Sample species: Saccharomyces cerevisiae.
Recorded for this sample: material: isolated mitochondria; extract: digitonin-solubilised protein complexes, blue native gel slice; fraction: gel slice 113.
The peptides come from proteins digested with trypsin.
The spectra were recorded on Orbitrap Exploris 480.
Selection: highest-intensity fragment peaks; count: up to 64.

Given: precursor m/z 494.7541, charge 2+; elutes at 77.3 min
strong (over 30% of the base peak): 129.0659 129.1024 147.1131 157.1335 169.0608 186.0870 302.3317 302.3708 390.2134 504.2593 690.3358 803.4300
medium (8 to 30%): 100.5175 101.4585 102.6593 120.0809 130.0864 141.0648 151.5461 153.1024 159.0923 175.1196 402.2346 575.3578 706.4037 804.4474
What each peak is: 147.1131 y1 +K | 390.2134 y3 +GW | 504.2593 y4 +N | 690.3358 y5 +W | 803.4300 y6 +L | 186.0870 b2 +GQ | 129.1024 y1-H2O | 130.0864 y1-NH3 | 169.0608 b2-NH3 | 159.0923 W immonium
Best candidate: GQLWNGWK
Chance of being right: 0.99
Modifications: none
Calculated monoisotopic mass: 987.4926 Da
Share of listed intensity explained: 52%
Backbone bonds with an ion: 5 of 7
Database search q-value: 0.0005
Precursor neutral mass: 987.494 Da
Order not shown by the fragments: G1-Q2, G6-W7